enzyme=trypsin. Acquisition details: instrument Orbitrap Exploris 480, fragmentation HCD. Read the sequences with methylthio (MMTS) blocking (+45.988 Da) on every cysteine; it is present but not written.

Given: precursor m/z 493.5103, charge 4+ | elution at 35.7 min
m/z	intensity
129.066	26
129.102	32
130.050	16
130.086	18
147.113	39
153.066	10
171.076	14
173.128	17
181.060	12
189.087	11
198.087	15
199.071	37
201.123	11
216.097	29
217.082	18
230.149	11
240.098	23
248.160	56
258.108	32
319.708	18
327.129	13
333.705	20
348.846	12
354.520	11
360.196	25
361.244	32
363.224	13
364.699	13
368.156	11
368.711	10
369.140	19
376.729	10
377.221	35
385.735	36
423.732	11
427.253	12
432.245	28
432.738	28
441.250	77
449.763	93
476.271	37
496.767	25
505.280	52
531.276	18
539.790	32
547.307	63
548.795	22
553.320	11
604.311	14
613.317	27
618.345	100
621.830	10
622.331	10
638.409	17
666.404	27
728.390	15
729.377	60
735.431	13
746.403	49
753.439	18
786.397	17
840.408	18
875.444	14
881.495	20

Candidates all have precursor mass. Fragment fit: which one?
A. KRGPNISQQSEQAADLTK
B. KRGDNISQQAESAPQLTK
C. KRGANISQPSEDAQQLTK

The answer is A. b and y ions with a match: 18 for A, 3 for B and 3 for C.

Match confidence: 99%
Peak labels:
| m/z | ion |
|---|---|
| 129.102 | y1-18 |
| 130.086 | y1-17 |
| 147.113 | y1 |
| 173.128 | internal IS-28 |
| 189.087 | internal SE-28 |
| 198.087 | internal SQ-18 |
| 199.071 | internal SE-18 |
| 201.123 | internal IS |
| 216.097 | internal SQ |
| 217.082 | internal SE |
| 230.149 | y2-18 |
| 240.098 | internal EQ-18 |
| 248.160 | y2 |
| 258.108 | internal EQ |
| 333.705 | b6^2 |
| 361.244 | y3 |
| 364.699 | y7-18^2 |
| 368.711 | b7-17^2 |
| 377.221 | b7^2 |
| 432.245 | b8-18^2 |
| 432.738 | b8-17^2 |
| 441.250 | b8^2 |
| 476.271 | y4 |
| 496.767 | b9-17^2 |
| 505.280 | b9^2 |
| 539.790 | b10-18^2 |
| 547.307 | y5 |
| 548.795 | b10^2 |
| 553.320 | b5 |
| 604.311 | b11-18^2 |
| 613.317 | b11^2 |
| 618.345 | y6 |
| 638.409 | a6 |
| 666.404 | b6 |
| 728.390 | y7-18 |
| 729.377 | y7-17 |
| 735.431 | b7-18 |
| 746.403 | y7 |
| 753.439 | b7 |
| 875.444 | y8 |
| 881.495 | b8 |